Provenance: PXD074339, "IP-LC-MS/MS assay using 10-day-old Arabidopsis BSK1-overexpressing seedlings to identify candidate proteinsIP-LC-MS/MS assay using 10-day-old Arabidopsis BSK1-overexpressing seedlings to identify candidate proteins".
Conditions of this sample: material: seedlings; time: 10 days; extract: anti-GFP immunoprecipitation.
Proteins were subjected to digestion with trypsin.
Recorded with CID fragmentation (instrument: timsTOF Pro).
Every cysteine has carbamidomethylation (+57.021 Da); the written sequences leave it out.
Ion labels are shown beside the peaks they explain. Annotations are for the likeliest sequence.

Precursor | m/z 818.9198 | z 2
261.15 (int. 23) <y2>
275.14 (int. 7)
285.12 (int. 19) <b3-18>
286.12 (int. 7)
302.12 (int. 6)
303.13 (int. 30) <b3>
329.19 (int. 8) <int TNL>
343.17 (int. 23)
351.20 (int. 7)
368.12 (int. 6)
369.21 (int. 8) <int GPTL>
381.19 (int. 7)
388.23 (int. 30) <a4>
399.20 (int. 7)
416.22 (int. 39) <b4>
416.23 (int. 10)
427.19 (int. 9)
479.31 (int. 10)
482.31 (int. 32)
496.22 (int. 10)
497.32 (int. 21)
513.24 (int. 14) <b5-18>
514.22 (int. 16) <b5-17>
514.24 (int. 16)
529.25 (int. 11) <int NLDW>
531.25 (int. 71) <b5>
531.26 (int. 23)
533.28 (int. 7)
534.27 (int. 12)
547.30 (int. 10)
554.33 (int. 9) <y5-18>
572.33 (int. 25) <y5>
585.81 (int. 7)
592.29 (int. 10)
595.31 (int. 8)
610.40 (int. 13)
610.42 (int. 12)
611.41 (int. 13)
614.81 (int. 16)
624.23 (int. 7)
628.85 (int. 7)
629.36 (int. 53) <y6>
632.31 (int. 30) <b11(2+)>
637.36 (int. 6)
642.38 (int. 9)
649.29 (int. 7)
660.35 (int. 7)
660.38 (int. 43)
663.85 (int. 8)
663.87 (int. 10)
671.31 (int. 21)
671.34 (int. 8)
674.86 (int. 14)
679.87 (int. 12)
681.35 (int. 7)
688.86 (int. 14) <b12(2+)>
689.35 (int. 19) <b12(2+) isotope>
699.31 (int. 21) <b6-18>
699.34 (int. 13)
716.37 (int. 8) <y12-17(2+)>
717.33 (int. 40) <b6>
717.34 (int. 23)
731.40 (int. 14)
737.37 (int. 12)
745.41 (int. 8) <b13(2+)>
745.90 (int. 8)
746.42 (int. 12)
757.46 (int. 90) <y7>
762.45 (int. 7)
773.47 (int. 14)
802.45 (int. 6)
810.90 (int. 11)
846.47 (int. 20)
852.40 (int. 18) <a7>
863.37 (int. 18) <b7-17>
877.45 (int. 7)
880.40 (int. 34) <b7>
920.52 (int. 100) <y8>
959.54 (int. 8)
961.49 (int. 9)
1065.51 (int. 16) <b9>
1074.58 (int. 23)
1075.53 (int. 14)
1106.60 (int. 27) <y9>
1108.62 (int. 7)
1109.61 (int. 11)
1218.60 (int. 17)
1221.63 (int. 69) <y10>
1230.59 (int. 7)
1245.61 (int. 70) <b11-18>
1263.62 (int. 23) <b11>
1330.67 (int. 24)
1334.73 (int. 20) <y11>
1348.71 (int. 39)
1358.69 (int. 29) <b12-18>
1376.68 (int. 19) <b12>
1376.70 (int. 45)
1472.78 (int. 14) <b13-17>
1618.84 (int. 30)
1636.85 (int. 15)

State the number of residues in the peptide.
Number of residues: 14.

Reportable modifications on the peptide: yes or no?
No, none.

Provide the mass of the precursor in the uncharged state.
1635.825 Da, found by subtracting 1.00728 from the m/z and multiplying the difference by 2.

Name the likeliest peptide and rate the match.
STNLDWYKGPTLLE, 99%

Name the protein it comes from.
Elongation factor 1-alpha 1 (A1, P0DH99), residues 205 to 218; the same sequence is also encoded elsewhere (other genes: 3).

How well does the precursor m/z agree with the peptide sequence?
The mass error is +6.5 ppm, as the calculated m/z is 818.9145.

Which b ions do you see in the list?
b3, b4, b5, b6, b7, b9, b11, b12 and b13.